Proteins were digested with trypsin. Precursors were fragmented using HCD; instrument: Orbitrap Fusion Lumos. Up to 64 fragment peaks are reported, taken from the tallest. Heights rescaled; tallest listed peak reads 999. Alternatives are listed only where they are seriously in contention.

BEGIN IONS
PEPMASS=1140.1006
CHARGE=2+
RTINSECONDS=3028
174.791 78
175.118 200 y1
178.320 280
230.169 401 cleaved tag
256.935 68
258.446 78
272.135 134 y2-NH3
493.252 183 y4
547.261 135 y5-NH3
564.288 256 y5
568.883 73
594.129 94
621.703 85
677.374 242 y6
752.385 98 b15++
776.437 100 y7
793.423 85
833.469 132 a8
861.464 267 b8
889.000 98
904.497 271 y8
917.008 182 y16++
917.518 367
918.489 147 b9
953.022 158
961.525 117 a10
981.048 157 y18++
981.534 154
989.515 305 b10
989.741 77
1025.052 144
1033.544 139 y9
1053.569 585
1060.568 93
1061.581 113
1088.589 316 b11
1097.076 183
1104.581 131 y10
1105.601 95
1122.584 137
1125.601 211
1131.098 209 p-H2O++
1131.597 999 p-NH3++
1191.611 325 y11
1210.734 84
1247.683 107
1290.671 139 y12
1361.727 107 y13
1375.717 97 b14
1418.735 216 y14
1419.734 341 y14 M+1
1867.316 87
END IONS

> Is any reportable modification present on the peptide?
Yes (a TMT 6/10/11-plex tag on K8).

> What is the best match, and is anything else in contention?
* SSGSGAGK[TMT6plex]GAVSAEQVIAGFNR	high

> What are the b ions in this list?
b8, b9, b10, b11, b14 and b15.

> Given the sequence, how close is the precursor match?
We calculate m/z 1140.1007, so the error is -0.1 ppm.

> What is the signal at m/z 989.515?
The annotation at m/z 989.515 is b10, which stands for the first 10 residues (SSGSGAGKGA), charge 1+.

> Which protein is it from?
Prefoldin subunit 2 (PFDN2, Q9UHV9), residues 11 to 32.